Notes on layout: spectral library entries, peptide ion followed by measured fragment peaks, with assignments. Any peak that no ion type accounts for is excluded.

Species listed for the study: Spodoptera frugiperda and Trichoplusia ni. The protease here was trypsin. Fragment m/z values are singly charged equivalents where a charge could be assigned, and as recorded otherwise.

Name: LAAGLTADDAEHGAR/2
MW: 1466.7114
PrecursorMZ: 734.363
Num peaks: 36
110.071 5 imm H
143.118 7 int GL-CO
145.097 5 int TA-CO
157.133 27 a2
171.113 4 int GL
173.092 6 int TA
175.119 13 y1
185.128 43 b2
187.144 6 int LT-CO
197.128 9 int LT-H2O
200.103 13 int AAG
215.139 8 int LT
242.150 15 int AGL
254.148 6 int GLT-H2O
256.165 7 b3
272.163 5 int GLT
285.192 19 a4
303.177 15 y3
313.187 26 b4
343.197 7 int AGLT
423.210 3 y4-NH3
440.236 30 y4
569.277 8 y5
640.315 36 y6
755.341 33 y7
853.336 8 y8-NH3
870.368 41 y8
941.405 60 y9
1024.445 3 y10-H2O
1042.453 100 y10
1155.536 15 y11
1194.549 7 y12-H2O
1212.559 27 y12
1265.583 7 y13-H2O
1283.598 22 y13
1354.630 3 y14
Estimated confidence: 99%

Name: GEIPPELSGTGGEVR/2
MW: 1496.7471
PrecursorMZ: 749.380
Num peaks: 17
159.076 4 a2
175.119 11 y1
187.071 10 b2
268.129 12 int GEV-H2O
274.187 13 y2
286.139 21 int GEV
300.153 3 b3
324.154 8 int PPE
340.183 4 int EIP
675.341 7 y7
762.371 14 y8
875.456 12 y9
1004.500 4 y10
1101.552 43 y11
1180.592 4 y12-H2O
1198.603 100 y12
1206.572 7 b13-H2O
Estimated confidence: 99%

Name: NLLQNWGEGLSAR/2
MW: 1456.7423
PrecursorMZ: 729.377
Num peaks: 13
159.091 12 imm W
175.119 45 y1
200.139 100 a2
228.134 56 b2
333.186 14 y3
341.218 35 b3
503.294 32 y5
689.357 59 y7
875.436 33 y8
989.476 61 y9
1100.510 30 y10-NH3
1117.536 50 y10
1230.621 30 y11
Estimated confidence: 99%

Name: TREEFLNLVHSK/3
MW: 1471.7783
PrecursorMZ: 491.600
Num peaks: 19
110.072 100 imm H
120.081 95 imm F
129.102 44 y1-H2O
130.086 33 y1-NH3
147.113 47 y1
234.145 17 y2
353.190 16 y3-H2O
371.204 43 y3
470.273 24 y4
488.246 10 a4
516.242 85 b4
583.355 15 y5
635.315 44 a5
663.309 93 b5
680.374 13 y6-NH3
697.400 26 y6
748.401 20 a6
776.393 21 b6
890.434 26 b7
Estimated confidence: 99%